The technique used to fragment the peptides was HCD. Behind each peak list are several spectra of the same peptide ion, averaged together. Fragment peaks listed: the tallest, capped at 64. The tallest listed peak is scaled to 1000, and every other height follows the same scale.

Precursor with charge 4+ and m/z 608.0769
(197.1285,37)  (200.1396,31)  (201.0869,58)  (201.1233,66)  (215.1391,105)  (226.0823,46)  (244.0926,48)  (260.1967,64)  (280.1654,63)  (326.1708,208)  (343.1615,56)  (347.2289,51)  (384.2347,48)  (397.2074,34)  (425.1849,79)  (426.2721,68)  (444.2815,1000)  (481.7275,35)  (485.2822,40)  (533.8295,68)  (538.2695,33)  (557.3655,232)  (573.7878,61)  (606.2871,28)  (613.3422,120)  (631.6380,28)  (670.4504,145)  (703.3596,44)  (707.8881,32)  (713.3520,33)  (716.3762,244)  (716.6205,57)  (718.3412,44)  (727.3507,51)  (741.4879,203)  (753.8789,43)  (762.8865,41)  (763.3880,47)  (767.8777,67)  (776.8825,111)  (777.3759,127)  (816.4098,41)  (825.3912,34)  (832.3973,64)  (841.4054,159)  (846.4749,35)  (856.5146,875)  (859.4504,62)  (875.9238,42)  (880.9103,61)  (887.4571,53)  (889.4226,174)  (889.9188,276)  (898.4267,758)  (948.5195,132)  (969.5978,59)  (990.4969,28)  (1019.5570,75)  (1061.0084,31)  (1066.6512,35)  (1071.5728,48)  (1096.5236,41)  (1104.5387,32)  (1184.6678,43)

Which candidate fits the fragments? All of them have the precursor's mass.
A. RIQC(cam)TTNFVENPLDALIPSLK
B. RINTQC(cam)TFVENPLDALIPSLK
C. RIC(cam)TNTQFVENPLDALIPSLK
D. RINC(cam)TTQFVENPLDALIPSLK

Choose B, RINTQC(cam)TFVENPLDALIPSLK.

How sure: 99%
Assigned peaks:
201.12 → internal SL
226.08 → internal EN-H2O
244.09 → internal EN
260.20 → y2
326.17 → internal PLD
343.16 → internal VEN
347.23 → y3
384.23 → b3
397.21 → internal PLDA
426.27 → y4-H2O
444.28 → y4
485.28 → b4
533.83 → y10++
557.37 → y5
613.34 → b5
670.45 → y6
741.49 → y7
856.51 → y8
969.60 → y9
1066.65 → y10